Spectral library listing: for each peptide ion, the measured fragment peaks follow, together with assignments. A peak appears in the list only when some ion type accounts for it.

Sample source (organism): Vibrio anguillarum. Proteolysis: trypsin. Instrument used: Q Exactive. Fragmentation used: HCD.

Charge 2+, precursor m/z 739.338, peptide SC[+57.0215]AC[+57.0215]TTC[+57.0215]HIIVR
110.072 / 19 (Imm-H); 133.043 / 25 (Imm-C(cam)); 158.093 / 8 (y1-NH3); 175.119 / 93 (y1); 204.080 / 16 (int(C[+57.0215]A-CO)); 213.160 / 2 (int(IV))
220.075 / 24 (a2); 232.075 / 27 (int(C[+57.0215]A)); 234.091 / 2 (int(C[+57.0215]T-CO)); 248.070 / 100 (b2); 251.150 / 3 (int(HI)); 257.161 / 10 (y2-NH3)
262.086 / 3 (int(C[+57.0215]T)); 270.101 / 3 (int(C[+57.0215]H-CO)); 274.188 / 32 (y2); 298.097 / 6 (int(C[+57.0215]H)); 301.097 / 6 (b3-H2O); 319.107 / 47 (b3)
387.271 / 50 (y3); 392.106 / 3 (int(C[+57.0215]AC[+57.0215])); 399.144 / 2 (int(TC[+57.0215]H)); 411.180 / 3 (int(C[+57.0215]HI)); 491.267 / 2 (y8-H2O^2+); 500.273 / 3 (y8^2+)
500.356 / 20 (y4); 580.289 / 6 (y9^2+); 615.808 / 8 (y10^2+); 637.415 / 20 (y5); 797.446 / 19 (y6); 898.494 / 27 (y7)
999.543 / 25 (y8); 1159.574 / 15 (y9); 1230.613 / 12 (y10)
Confidence: 99%

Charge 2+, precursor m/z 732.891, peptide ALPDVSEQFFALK
101.071 / 15 (Imm-Q); 102.055 / 9 (Imm-E); 120.081 / 77 (Imm-F); 129.102 / 57 (y1-H2O); 130.086 / 35 (y1-NH3); 147.113 / 62 (y1)
157.134 / 100 (a2); 185.129 / 29 (b2); 260.197 / 26 (y2); 312.156 / 49 (int(PDV)); 331.234 / 27 (y3); 345.141 / 11 (int(SEQ))
366.182 / 7 (int(FFA)); 399.188 / 6 (int(PDVS)); 478.303 / 17 (y4); 492.210 / 6 (int(SEQF)); 625.374 / 8 (y5); 640.831 / 10 (y11^2+)
656.286 / 4 (int(PDVSEQ)); 753.430 / 8 (y6); 969.504 / 24 (y8); 1068.576 / 11 (y9); 1183.604 / 10 (y10)
Confidence: 99%

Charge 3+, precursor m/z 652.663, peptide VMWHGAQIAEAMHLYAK
136.076 / 42 (Imm-Y); 147.113 / 100 (y1); 159.092 / 94 (Imm-W); 200.139 / 19 (y2-H2O); 203.121 / 56 (a2); 218.150 / 33 (y2)
231.116 / 23 (b2); 340.144 / 21 (int(AMH)); 381.214 / 43 (y3); 394.183 / 27 (int(HGAQ)); 494.297 / 31 (y4); 631.357 / 25 (y5)
682.314 / 21 (b6); 762.396 / 20 (y6); 810.372 / 62 (b7); 962.477 / 21 (y8); 1033.514 / 31 (y9)
Confidence: 99%

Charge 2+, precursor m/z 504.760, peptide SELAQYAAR
84.045 / 9 (Imm-E-H2O); 86.097 / 100 (Imm-L/I); 101.072 / 11 (Imm-Q); 102.056 / 8 (Imm-E); 112.087 / 2 (Imm-R-NH3); 136.076 / 2 (Imm-Y)
157.134 / 13 (int(LA-CO)); 175.119 / 21 (y1); 185.129 / 8 (int(LA)); 189.087 / 66 (a2); 200.103 / 3 (int(AQ)); 217.082 / 82 (b2)
246.156 / 3 (y2); 317.193 / 4 (y3); 330.167 / 4 (b3); 480.258 / 10 (y4); 679.354 / 10 (y6)
Confidence: 99%

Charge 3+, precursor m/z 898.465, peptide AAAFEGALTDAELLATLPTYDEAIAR
185.129 / 4 (int(AL)); 187.071 / 3 (int(EG)); 187.144 / 3 (int(LT-CO)); 191.118 / 7 (int(AF-CO)); 199.108 / 7 (int(PT)); 199.181 / 3 (int(LL-CO))
201.087 / 5 (int(AE)); 211.144 / 3 (int(LP)); 214.119 / 20 (b3); 215.139 / 4 (int(LT)); 219.113 / 5 (int(AF)); 227.175 / 4 (int(LL))
243.134 / 3 (int(EL)); 246.156 / 4 (y2); 277.118 / 6 (int(FE)); 316.114 / 6 (int(DAE)); 333.192 / 7 (a4); 334.139 / 3 (int(FEG))
348.156 / 5 (int(AFE)); 359.241 / 3 (y3); 361.187 / 4 (b4); 417.160 / 4 (int(TDAE)); 419.192 / 3 (int(AAFE)); 429.197 / 3 (int(DAEL))
430.278 / 10 (y4); 462.235 / 3 (a5); 477.198 / 4 (int(PTYD)); 490.230 / 5 (b5); 518.260 / 16 (y9^2+); 547.250 / 4 (b6)
559.321 / 23 (y5); 618.288 / 7 (b7); 625.319 / 3 (y11^2+); 674.346 / 7 (y6); 677.277 / 4 (int(PTYDEA)); 731.373 / 6 (b8)
832.422 / 3 (b9); 837.410 / 9 (y7); 938.458 / 6 (y8); 947.445 / 4 (b10); 1017.501 / 4 (y9-H2O); 1018.490 / 7 (b11)
1035.512 / 100 (y9); 1147.527 / 17 (b12); 1148.597 / 4 (y10); 1249.644 / 11 (y11); 1260.615 / 7 (b13); 1302.667 / 4 (y12-H2O)
1320.682 / 5 (y12)
Confidence: 99%